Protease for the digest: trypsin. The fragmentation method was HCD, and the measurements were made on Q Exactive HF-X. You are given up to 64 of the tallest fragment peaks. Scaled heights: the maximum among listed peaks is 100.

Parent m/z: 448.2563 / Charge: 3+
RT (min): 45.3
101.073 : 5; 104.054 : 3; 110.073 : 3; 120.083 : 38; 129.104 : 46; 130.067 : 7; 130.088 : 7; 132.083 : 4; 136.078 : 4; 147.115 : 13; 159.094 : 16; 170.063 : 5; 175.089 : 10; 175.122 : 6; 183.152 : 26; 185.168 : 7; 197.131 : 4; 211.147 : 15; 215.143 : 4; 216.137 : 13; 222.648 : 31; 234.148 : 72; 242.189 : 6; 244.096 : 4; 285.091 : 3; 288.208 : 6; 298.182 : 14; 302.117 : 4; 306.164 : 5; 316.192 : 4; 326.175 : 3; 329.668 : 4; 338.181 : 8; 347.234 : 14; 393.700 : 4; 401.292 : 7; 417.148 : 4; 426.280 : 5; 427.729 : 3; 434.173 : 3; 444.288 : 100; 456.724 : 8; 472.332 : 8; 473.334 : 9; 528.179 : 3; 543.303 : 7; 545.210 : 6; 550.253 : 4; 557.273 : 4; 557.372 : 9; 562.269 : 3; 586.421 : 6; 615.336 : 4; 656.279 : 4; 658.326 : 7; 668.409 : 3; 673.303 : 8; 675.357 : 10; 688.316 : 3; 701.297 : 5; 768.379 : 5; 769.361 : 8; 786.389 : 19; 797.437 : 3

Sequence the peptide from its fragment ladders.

From precursor m/z 448.2563 and charge 3+, the neutral mass comes to 1341.747 Da.

y ladder (C-terminus first), start = water + proton (19.018):
y1 147.115: +128.097 = K
y2 234.148: +87.033 = S
y3 347.234: +113.086 = L/I
y4 444.288: +97.054 = P
y5 557.372: +113.084 = L/I
Spacing between the final y ion and MH+: 785.38 = unidentified residues

b series read N-terminus first; origin at a proton (1.007):
b2 242.189: +241.182 = possibly K + L/I
b4 543.303: +301.114 = possibly D + W
b5 658.326: +115.023 = D
b6 786.389: +128.063 = Q

Result: <gap 241.182><gap 301.114>DQLPLSK, incomplete where a mass is shown. Leu and Ile weigh the same, so both are written L.

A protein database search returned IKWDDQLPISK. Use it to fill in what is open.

IK weighs 241.179, for the gap of 241.182.
WD weighs 301.106, for the gap of 301.114.
Its calculated mass is 1341.729 Da, and the precursor gives 1341.747.

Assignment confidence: 0.99
Peaks accounted for:
147.115,y1
234.148,y2
347.234,y3
444.288,y4
222.648,y4²⁺
557.372,y5
615.336,y10²⁺
242.189,b2
543.303,b4
658.326,b5
329.668,b5²⁺
786.389,b6
393.700,b6²⁺
129.104,y1-H2O
130.088,y1-NH3
216.137,y2-H2O
426.280,y4-H2O
668.409,y6-NH3
768.379,b6-H2O
769.361,b6-NH3
183.152,internal-LP-CO
211.147,internal-LP
244.096,internal-DQ
298.182,internal-PIS
302.117,internal-WD
417.148,internal-WDD
545.210,internal-WDDQ
101.073,imm(Q)
159.094,imm(W)